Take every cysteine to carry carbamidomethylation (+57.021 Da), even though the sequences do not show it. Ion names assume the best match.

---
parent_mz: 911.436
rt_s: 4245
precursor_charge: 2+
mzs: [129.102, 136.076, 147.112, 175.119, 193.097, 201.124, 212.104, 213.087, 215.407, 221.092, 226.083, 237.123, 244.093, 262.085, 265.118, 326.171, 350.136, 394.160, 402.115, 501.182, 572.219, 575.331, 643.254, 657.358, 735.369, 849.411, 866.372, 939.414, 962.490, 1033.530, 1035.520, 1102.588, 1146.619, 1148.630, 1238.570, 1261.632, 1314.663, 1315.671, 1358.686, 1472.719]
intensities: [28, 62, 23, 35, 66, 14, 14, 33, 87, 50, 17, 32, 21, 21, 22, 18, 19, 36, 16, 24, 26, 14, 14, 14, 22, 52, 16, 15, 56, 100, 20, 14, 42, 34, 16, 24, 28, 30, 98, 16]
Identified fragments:
* 175.12 = y1+
* 575.33 = y5+
* 735.37 = y6+
* 849.41 = y7+
* 962.49 = y8+
* 1033.53 = y9+
* 1146.62 = y10+
* 1261.63 = y11+
* 1358.69 = y12+
* 1472.72 = y13+
* 221.09 = b2+
* 350.14 = b3+
* 193.10 = a2+
* 212.10 = internal NP
* 213.09 = internal PD
* 226.08 = internal EN-H2O
* 244.09 = internal EN
* 326.17 = internal PDI
* 136.08 = immonium Y
Candidate: GYENPDIALNCGVMLR [near certain]
Modifications: only the fixed ones
Neutral mass: 1820.857 Da
Stretches of unproven order: G1-Y2, G12-L15

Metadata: Protease: trypsin. Mass spectrometer Q Exactive HF-X, fragmentation HCD.